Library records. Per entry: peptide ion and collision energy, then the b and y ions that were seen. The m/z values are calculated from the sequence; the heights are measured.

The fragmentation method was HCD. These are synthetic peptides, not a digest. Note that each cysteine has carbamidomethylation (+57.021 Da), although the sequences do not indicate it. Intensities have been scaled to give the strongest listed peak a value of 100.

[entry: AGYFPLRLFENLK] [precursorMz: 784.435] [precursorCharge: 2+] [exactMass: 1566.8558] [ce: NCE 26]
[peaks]
1129.673: 100 [y9+]
292.129: 97 [b3+]
147.113: 89 [y1+]
374.240: 67 [y3+]
654.840: 67 [b11++]
638.874: 66 [y10++]
1421.758: 64 [b12+]
1308.674: 63 [b11+]
1194.631: 61 [b10+]
565.340: 60 [y9++]
260.197: 53 [y2+]
711.382: 36 [b12++]
720.406: 36 [y11++]
439.198: 29 [b4+]
748.917: 28 [y12++]
1065.588: 27 [b9+]
503.282: 22 [y4+]
918.520: 19 [b8+]
763.435: 18 [y6+]
597.819: 17 [b10++]
650.351: 16 [y5+]
805.436: 13 [b7+]
1276.741: 10 [y10+]
649.334: 6 [b6+]
919.536: 5 [y7+]

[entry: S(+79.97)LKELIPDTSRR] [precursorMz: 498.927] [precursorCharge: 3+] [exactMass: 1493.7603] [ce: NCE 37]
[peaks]
543.799: 100 [y9++]
366.193: 87 [y6++]
260.154: 75 [y4++]
479.277: 45 [y8++]
731.379: 43 [y6+]
175.119: 24 [y1+]
422.735: 23 [y7++]
607.846: 16 [y10++]
519.300: 13 [y4+]
634.327: 4 [y5+]
317.667: 3 [y5++]
418.252: 2 [y3+]
539.265: 2 [b9++]
844.464: 2 [y7+]

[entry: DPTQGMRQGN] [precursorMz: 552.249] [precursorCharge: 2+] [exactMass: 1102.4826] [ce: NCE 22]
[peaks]
662.304: 100 [y6+]
446.209: 57 [y8++]
442.193: 43 [b4+]
494.735: 43 [y9++]
790.362: 43 [y7+]
314.135: 29 [b3+]
474.242: 29 [y4+]
486.222: 29 [b9++]
891.410: 29 [y8+]
133.061: 14 [y1+]
213.087: 14 [b2+]
605.282: 14 [y5+]
630.255: 14 [b6+]
786.356: 14 [b7+]

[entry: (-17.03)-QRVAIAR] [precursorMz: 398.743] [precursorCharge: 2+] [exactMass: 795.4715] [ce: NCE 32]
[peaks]
175.119: 100 [y1+]
430.277: 66 [y4+]
529.346: 62 [y5+]
268.140: 40 [b2+]
246.156: 35 [y2+]
551.330: 35 [b5+]
359.240: 27 [y3+]
622.367: 24 [b6+]
438.246: 20 [b4+]
367.209: 4 [b3+]

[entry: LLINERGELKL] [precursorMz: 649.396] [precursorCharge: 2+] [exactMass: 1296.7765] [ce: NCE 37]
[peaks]
925.510: 100 [b8+]
1071.616: 89 [y9+]
958.532: 76 [y8+]
227.175: 64 [b2+]
260.197: 34 [y2+]
1038.594: 33 [b9+]
1184.700: 20 [y10+]
592.854: 19 [y10++]
536.311: 10 [y9++]
715.446: 10 [y6+]
844.489: 10 [y7+]
479.769: 7 [y8++]
373.281: 6 [y3+]
739.446: 5 [b6+]
1166.689: 5 [b10+]
132.102: 4 [y1+]
340.259: 3 [b3+]
559.345: 3 [y5+]
583.848: 3 [b10++]
796.468: 3 [b7+]

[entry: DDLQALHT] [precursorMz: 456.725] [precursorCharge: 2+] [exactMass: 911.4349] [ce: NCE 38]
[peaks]
257.124: 100 [y2+]
231.061: 55 [b2+]
441.246: 29 [y4+]
370.208: 17 [y3+]
120.066: 14 [y1+]
569.304: 13 [y5+]
682.388: 8 [y6+]
344.145: 5 [b3+]
797.415: 3 [y7+]
543.241: 1 [b5+]

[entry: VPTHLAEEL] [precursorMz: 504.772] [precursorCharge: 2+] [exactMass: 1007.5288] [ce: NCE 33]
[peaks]
132.102: 100 [y1+]
748.399: 51 [b7+]
197.128: 34 [b2+]
877.441: 34 [b8+]
619.356: 30 [b6+]
548.319: 28 [b5+]
435.235: 23 [b4+]
909.468: 21 [y8+]
390.187: 11 [y3+]
374.703: 9 [b7++]
261.145: 8 [y2+]
455.237: 8 [y8++]
711.367: 6 [y6+]
310.182: 5 [b6++]
812.415: 5 [y7+]
439.224: 3 [b8++]
274.663: 2 [b5++]

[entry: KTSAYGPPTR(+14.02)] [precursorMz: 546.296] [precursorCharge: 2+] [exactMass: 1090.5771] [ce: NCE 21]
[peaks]
963.489: 100 [y9+]
541.309: 73 [y5+]
862.442: 73 [y8+]
704.373: 40 [y6+]
484.288: 39 [y4+]
551.282: 33 [b5+]
230.150: 26 [b2+]
608.304: 19 [b6+]
388.219: 18 [b4+]
482.248: 12 [y9++]
775.410: 11 [y7+]
903.457: 8 [b9+]
189.135: 7 [y1+]
317.182: 2 [b3+]

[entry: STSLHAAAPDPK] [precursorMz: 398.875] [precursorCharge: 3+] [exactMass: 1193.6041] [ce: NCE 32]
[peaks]
244.166: 100 [y2+]
147.113: 19 [y1+]
189.087: 8 [b2+]
669.357: 6 [y7+]
456.245: 5 [y4+]
598.320: 4 [y6+]
668.336: 4 [b7+]
527.282: 3 [y5+]
597.299: 3 [b6+]
739.373: 3 [b8+]
403.711: 2 [y8++]
526.262: 2 [b5+]
806.416: 1 [y8+]

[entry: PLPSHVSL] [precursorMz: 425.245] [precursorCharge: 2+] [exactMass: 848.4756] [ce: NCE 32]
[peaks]
639.346: 100 [y6+]
211.144: 62 [b2+]
110.071: 61 [imm(H)]
455.261: 34 [y4+]
532.288: 28 [b5+]
219.134: 27 [y2+]
266.648: 26 [b5++]
542.293: 16 [y5+]
132.102: 14 [y1+]
752.430: 13 [y7+]
320.177: 10 [y6++]
316.182: 4 [b6++]
318.202: 4 [y3+]
359.698: 4 [b7++]
631.356: 4 [b6+]
395.229: 3 [b4+]
376.719: 1 [y7++]
718.388: 1 [b7+]